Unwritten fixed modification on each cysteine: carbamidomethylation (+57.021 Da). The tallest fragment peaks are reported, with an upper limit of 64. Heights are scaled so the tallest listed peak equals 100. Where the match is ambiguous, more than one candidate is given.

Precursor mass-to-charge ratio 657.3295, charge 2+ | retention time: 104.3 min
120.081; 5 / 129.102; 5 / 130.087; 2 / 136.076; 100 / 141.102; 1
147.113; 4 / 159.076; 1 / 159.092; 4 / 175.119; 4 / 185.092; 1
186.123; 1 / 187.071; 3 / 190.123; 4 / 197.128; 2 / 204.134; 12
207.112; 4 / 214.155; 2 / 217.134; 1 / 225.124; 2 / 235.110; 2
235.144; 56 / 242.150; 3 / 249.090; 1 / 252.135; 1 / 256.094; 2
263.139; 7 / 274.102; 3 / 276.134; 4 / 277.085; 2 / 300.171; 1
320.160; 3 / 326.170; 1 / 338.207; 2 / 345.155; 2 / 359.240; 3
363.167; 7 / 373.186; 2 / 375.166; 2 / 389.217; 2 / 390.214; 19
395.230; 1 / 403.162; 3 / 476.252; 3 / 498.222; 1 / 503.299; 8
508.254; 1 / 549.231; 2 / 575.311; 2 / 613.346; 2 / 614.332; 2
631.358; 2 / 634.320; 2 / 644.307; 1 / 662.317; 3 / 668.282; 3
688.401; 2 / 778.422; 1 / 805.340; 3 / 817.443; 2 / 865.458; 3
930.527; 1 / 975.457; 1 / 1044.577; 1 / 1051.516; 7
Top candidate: YVGESFQLWGK
Certainty: 99%
Formula: C63H88N14O17
Calculated monoisotopic mass: 1312.6452 Da
Mass error: -0.6 ppm
Protein match: Exported protein (PMI0805, B4ET74)
Protein positions: 68-78
Taxon: Proteus mirabilis
Observed mass: 1312.644 Da
Order not fixed by the main ion series: Y1-V2
Peak assignments:
ion	m/z
Y immonium	136.076
a(2)	235.144
y(3)	390.214
y(2)	204.134
y(4)	503.299
b(2)	263.139
y(9)	1051.516
internal-SFQ	363.167
F immonium	120.081
y(1)-H2O	129.102
internal-FQ	276.134
W immonium	159.092
internal-SF-CO	207.112
y(1)	147.113
internal-GE	187.071
internal-GES	274.102
internal-QL	242.150
y(7)	865.458
b(3)	320.160
internal-SFQL	476.252
y(5)	631.358
y(5)-NH3	614.332
internal-SF	235.110
internal-GES-H2O	256.094
y(1)-NH3	130.087
y(3)-NH3	373.186
internal-QL-CO	214.155
internal-SFQ-H2O	345.155
internal-FQL	389.217
y(2)-H2O	186.123
y(6)	778.422
internal-GE-CO	159.076
internal-LW	300.171

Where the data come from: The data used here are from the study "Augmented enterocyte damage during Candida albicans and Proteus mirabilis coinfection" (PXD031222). Species listed for the study: Candida albicans and Proteus mirabilis HI4320. The sample: strain: HI4320; medium: KBM cell culture medium; treatment: none (unconditioned medium); time: 5 h. Proteolysis was carried out with trypsin. What were the spectra measured on? Q Exactive HF.